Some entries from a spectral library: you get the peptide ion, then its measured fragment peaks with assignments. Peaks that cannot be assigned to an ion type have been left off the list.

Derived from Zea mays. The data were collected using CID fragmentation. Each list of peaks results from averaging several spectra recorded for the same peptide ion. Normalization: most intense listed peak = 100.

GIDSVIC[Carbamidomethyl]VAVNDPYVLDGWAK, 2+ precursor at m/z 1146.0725
844.412/100.0 b8
1048.529/70.0 y9
915.449/67.5 b9
472.233/64.3 b5
585.316/63.2 b6
1014.516/60.7 b10
689.351/57.7 y6
745.344/54.1 b7
1277.601/45.4 y11
454.222/44.8 b5-H2O
576.270/39.7 y5
1163.560/31.9 y10
567.305/31.5 b6-H2O
1447.705/30.3 y13
461.241/29.6 y4
826.402/27.6 b8-H2O
1137.545/27.0 prec-NH3(2+)
444.236/25.4 a5
557.320/22.7 a6
1376.672/21.9 y12
1243.582/20.9 b12
788.418/20.4 y7
1128.563/18.9 b11
897.439/18.4 b9-H2O
727.335/17.6 b7-H2O
Probability correct: 99%